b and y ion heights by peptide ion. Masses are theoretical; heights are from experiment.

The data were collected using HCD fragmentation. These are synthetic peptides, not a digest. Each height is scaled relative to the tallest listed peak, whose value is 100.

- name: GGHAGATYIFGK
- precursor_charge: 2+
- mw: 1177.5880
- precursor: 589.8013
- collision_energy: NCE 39
> 147.113 29 y1
> 204.134 83 y2
> 252.109 100 b3
> 323.146 28 b4
> 351.203 77 y3
> 380.168 13 b5
> 451.205 19 b6
> 464.287 15 y4
> 532.780 4 y10^2
> 552.253 18 b7
> 627.350 4 y5
> 715.316 27 b8
> 728.398 3 y6
> 799.435 1 y7
> 828.400 10 b9
> 856.456 11 y8
> 927.493 10 y9

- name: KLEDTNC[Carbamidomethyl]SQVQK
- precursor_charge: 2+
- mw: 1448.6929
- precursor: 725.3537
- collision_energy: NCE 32
> 147.113 56 y1
> 242.186 39 b2
> 275.171 73 y2
> 371.229 37 b3
> 374.240 51 y3
> 431.192 7 b7^2
> 474.708 10 b8^2
> 486.256 49 b4
> 502.298 15 y4
> 538.737 12 b9^2
> 587.304 12 b5
> 588.272 10 b10^2
> 589.330 32 y5
> 661.306 5 y11^2
> 701.346 17 b6
> 749.361 27 y6
> 861.377 17 b7
> 863.404 29 y7
> 948.409 20 b8
> 964.452 59 y8
> 1076.468 54 b9
> 1079.479 56 y9
> 1175.536 56 b10
> 1208.521 100 y10
> 1303.595 22 b11
> 1321.605 59 y11

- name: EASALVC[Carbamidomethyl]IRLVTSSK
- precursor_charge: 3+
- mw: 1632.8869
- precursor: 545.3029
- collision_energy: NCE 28
> 147.113 2 y1
> 201.087 5 b2
> 234.145 2 y2
> 321.177 2 y3
> 395.743 2 y7^2
> 422.225 3 y4
> 452.285 3 y8^2
> 532.300 35 y9^2
> 581.834 100 y10^2
> 638.376 73 y11^2
> 673.895 22 y12^2
> 717.411 42 y13^2
> 752.929 4 y14^2
> 1063.593 1 y9

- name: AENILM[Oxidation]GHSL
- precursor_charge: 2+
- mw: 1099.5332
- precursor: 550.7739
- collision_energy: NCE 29
> 132.102 4 y1
> 201.087 45 b2
> 219.134 3 y2
> 315.130 56 b3
> 337.171 3 y6^2
> 356.193 7 y3
> 393.713 2 y7^2
> 413.214 20 y4
> 428.214 16 b4
> 450.734 5 y8^2
> 515.255 1 y9^2
> 560.250 40 y5
> 673.334 100 y6
> 688.333 2 b6
> 786.418 20 y7
> 900.461 43 y8
> 1029.503 2 y9

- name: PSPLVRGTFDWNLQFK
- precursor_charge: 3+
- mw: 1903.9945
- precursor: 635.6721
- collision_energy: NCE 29
> 147.113 5 y1
> 185.092 21 b2
> 294.181 9 y2
> 422.240 3 y3
> 535.324 3 y4
> 649.367 4 y5
> 685.846 3 b12^2
> 706.359 2 y11^2
> 742.388 1 b13^2
> 755.894 7 y12^2
> 812.436 8 y13^2
> 835.446 8 y6
> 860.962 100 y14^2
> 904.478 35 y15^2
> 950.473 2 y7

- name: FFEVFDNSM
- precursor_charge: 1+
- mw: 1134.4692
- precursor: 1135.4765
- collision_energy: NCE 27
> 237.090 3 y2
> 295.144 48 b2
> 351.133 6 y3
> 424.187 100 b3
> 466.160 3 y4
> 523.255 43 b4
> 613.229 18 y5
> 670.324 8 b5
> 712.297 6 y6
> 785.350 12 b6
> 841.340 2 y7
> 899.393 4 b7
> 986.425 7 b8

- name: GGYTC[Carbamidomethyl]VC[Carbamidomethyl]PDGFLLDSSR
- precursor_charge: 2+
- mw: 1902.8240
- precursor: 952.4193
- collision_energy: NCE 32
> 175.119 7 y1
> 262.151 5 y2
> 278.114 13 b3
> 349.183 46 y3
> 379.161 16 b4
> 464.210 21 y4
> 539.192 10 b5
> 553.777 2 y10^2
> 577.294 14 y5
> 633.793 5 y11^2
> 638.260 7 b6
> 690.378 11 y6
> 798.291 2 b7
> 837.446 3 y7
> 894.468 50 y8
> 1009.495 8 y9
> 1106.548 100 y10
> 1266.578 68 y11
> 1365.647 22 y12
> 1525.677 11 y13
> 1626.725 2 y14

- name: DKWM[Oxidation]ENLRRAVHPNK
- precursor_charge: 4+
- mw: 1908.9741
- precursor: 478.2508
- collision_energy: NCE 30
> 147.113 25 y1
> 244.129 17 b2
> 261.156 6 y2
> 358.208 19 y3
> 402.239 3 y10^3
> 430.208 3 b3
> 494.265 11 y12^3
> 518.265 17 b12^3
> 550.616 22 b13^3
> 556.291 100 y13^3
> 588.630 17 b14^3
> 602.855 6 y10^2
> 776.894 8 b12^2

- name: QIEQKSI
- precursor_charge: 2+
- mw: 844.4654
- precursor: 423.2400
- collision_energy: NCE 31
> 132.102 73 y1
> 219.134 88 y2
> 242.150 19 b2
> 347.229 100 y3
> 357.693 50 b6^2
> 371.193 19 b3
> 475.287 31 y4
> 604.330 46 y5
> 714.378 31 b6